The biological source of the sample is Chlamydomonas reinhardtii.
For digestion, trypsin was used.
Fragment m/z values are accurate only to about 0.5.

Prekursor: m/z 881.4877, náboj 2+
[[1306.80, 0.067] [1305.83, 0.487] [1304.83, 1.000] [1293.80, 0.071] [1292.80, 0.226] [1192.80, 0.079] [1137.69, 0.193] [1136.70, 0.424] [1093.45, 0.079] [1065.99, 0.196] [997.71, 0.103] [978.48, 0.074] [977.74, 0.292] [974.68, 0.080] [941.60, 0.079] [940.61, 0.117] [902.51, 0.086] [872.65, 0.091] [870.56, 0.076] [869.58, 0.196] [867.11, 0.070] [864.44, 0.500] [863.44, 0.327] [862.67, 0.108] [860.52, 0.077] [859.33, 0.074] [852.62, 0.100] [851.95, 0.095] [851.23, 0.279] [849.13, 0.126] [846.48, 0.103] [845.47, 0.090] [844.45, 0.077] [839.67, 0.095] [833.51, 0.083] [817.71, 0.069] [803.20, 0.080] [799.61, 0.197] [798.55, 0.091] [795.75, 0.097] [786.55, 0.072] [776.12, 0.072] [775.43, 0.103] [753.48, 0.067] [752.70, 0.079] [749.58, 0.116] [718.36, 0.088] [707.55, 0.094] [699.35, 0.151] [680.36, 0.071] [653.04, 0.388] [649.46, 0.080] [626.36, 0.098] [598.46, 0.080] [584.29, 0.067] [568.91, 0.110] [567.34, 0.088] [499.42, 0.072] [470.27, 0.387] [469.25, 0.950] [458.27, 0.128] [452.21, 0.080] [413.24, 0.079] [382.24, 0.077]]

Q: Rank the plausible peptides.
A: IVGGMPAPAVAVTQPPTR
Confidence in the match: 0.99

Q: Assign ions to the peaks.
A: 699.35 is y6; 798.55 is y7; 869.58 is y8; 1136.70 is y11; 568.91 is y11 2+; 1304.83 is y13; 653.04 is y13 2+; 718.36 is y14 2+; 775.43 is y16 2+; 458.27 is b5; 626.36 is b7; 1292.80 is b14; 872.65 is p-H2O 2+; 870.56 is y8 isotope; 1137.69 is y11 isotope; 1293.80 is b14 isotope; 1305.83 is y13 isotope

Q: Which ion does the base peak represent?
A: Peak at m/z 1304.83, assigned y13: the last 13 residues (PAPAVAVTQPPTR), charge 1+.

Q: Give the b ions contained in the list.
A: b5, b7 and b14.

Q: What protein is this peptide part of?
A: Histone-lysine N-methyltransferase (CHLRE_07g322450v5, A0A2K3DJ44), residues 1793 to 1810.

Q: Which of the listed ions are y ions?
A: y6, y7, y8, y11, y13, y14 and y16.